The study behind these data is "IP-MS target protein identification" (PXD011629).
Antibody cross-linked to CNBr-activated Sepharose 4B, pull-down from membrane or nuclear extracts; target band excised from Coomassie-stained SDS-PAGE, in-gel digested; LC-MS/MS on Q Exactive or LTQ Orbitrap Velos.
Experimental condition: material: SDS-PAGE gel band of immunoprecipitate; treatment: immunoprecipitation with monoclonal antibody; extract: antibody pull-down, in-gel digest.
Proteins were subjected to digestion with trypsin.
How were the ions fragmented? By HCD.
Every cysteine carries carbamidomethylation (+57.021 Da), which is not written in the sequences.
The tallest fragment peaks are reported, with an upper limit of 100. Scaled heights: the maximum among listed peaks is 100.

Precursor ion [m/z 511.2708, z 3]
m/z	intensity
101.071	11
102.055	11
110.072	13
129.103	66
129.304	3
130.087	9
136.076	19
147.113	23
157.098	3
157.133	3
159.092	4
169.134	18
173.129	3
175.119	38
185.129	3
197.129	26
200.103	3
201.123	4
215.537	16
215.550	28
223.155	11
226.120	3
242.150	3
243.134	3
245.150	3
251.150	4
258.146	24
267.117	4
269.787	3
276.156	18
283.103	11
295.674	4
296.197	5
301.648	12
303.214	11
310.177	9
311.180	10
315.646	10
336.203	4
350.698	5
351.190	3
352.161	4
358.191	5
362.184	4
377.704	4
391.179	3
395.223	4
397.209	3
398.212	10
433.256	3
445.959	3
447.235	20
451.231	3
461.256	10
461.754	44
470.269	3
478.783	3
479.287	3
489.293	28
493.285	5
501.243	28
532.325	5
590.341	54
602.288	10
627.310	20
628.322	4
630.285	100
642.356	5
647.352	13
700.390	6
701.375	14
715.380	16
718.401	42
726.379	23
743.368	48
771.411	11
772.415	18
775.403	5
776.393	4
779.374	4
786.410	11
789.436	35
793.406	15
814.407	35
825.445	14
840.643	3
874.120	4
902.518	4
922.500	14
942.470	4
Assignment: TRNEELAQTWKR (99%)
Mods: none; Molecular formula: C65H106N22O21; Calculated monoisotopic mass: 1530.7903 Da; Matched intensity: 46%; Bond coverage: 8 of 11; Stretches of unproven order: T1-E4
Identified fragments:
b5 630.285
y4 590.341
b6 743.368
y5 718.401
y1 175.119
b7 814.407
y6 789.436
y3 489.293
b4 501.243
y6-NH3 772.415
y5-NH3 701.375
imm(E) 102.055
a7 786.410
imm(Q) 101.071
y2 303.214
a5 602.288
b5²⁺ 315.646
y5-H2O 700.390
y5-H2O²⁺ 350.698
y6²⁺ 395.223
y4²⁺ 295.674
y7 902.518
b8 942.470
imm(W) 159.092
y5-NH3²⁺ 351.190
internal-AQ 200.103
internal-EL 243.134
y3²⁺ 245.150
internal-LA 185.129
internal-LA-CO 157.133